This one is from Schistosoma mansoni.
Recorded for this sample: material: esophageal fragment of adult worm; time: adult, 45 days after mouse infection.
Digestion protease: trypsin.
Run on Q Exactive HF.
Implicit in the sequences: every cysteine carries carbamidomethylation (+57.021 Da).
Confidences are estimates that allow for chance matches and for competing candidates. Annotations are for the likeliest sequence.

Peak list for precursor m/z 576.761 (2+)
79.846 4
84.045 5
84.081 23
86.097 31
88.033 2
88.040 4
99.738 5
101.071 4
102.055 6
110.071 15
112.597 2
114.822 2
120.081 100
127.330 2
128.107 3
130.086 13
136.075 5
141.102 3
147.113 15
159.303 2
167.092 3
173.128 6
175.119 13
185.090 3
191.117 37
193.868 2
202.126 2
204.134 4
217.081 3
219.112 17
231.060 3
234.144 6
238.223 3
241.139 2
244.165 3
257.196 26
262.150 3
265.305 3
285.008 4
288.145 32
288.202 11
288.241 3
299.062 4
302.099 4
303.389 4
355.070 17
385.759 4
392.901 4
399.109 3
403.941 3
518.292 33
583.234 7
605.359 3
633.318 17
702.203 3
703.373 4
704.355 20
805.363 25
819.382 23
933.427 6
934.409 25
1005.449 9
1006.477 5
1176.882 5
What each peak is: imm(E-H2O) = 84.045 | imm(L/I) = 86.097 | imm(D) = 88.040 | imm(E) = 102.055 | imm(F) = 120.081 | y1 = 175.119 | a2 = 191.117 | internal N[Deamidated]T = 217.081 | b2 = 219.112 | internal DD = 231.060 | y2 = 288.202 | internal ADD = 302.099 | y4 = 518.292 | y5 = 633.318 | y6 = 704.355 | y7 = 819.382 | y8 = 934.409 | y9 = 1005.449
Candidate sequences: {"FADDAN[Deamidated]TEIR": 0.99}
Molecular formula: C48H73N13O20
Intensity explained: 54%
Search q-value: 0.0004
Neutral mass: 1151.507 Da
Residues whose order the peaks leave open: T7-E8